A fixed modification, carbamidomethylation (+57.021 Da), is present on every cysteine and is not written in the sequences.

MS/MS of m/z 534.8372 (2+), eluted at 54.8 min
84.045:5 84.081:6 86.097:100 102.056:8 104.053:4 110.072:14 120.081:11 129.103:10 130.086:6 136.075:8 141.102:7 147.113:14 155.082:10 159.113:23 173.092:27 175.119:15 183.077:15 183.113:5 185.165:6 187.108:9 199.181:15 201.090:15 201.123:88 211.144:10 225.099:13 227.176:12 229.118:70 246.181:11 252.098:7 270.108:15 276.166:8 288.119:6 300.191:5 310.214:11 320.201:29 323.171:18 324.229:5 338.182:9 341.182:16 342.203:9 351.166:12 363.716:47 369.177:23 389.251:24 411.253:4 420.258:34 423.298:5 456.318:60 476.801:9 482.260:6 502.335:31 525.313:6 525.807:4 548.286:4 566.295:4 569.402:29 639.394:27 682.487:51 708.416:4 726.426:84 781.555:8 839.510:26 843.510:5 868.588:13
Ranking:
1. EASVLLPLVK	0.99
Modifications: none; Chemical formula: C50H89N11O14; Calculated monoisotopic mass: 1067.6590 Da; Matched intensity: 38%; Bond coverage: 7 of 9; Observed mass: 1067.660 Da
Identified fragments: {"immonium E-H2O": 84.045, "immonium K-NH3": 84.081, "immonium L/I": 86.097, "a1": 102.056, "y1-H2O": 129.103, "y1-NH3": 130.086, "y1": 147.113, "a2": 173.092, "b2-H2O": 183.077, "b2": 201.090, "y2": 246.181, "b3-H2O": 270.108, "b3": 288.119, "int. SVL": 300.191, "int. PLV": 310.214, "int. LLP": 324.229, "b4-H2O": 369.177, "int. VLLP": 423.298, "y4": 456.318, "b5-H2O": 482.260, "y5": 569.402, "y6": 682.487, "y7": 781.555, "y8": 868.588}

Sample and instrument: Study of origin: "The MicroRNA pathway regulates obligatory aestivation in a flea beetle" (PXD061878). The sample comes from Psylliodes chrysocephalus. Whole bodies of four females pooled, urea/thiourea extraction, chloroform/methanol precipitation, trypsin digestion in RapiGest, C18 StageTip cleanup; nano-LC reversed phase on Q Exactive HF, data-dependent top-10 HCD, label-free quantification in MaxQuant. The protease used was trypsin. The peptide ions were fragmented by HCD.